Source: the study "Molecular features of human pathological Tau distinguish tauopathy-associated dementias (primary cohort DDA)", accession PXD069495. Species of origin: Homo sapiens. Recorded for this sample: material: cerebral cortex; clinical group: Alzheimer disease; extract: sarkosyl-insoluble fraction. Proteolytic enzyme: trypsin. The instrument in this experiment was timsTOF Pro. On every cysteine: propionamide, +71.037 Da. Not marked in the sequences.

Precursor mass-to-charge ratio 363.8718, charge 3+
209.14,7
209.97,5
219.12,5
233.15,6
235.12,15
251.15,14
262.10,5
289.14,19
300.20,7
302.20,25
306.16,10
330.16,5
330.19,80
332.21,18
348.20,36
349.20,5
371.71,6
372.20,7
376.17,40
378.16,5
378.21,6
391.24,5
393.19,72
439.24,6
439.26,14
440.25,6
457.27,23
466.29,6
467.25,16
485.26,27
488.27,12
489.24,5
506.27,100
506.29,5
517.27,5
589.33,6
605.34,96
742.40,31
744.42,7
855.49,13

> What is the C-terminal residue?
Arginine, symbol R.

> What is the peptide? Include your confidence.
HPLHVISMR [0.99]

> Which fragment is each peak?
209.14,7 n/a
209.97,5 n/a
219.12,5 n/a
233.15,6 n/a
235.12,15 b(2)
251.15,14 internal-LH
262.10,5 n/a
289.14,19 y(2)-17
300.20,7 n/a
302.20,25 n/a
306.16,10 y(2)
330.16,5 n/a
330.19,80 b(3)-18
332.21,18 n/a
348.20,36 b(3)
349.20,5 n/a
371.71,6 y(6)^2+
372.20,7 n/a
376.17,40 y(3)-17
378.16,5 n/a
378.21,6 n/a
391.24,5 n/a
393.19,72 y(3)
439.24,6 n/a
439.26,14 n/a
440.25,6 n/a
457.27,23 a(4)
466.29,6 n/a
467.25,16 b(4)-18
485.26,27 b(4)
488.27,12 y(4)-18
489.24,5 y(4)-17
506.27,100 y(4)
506.29,5 n/a
517.27,5 n/a
589.33,6 n/a
605.34,96 y(5)
742.40,31 y(6)
744.42,7 n/a
855.49,13 y(7)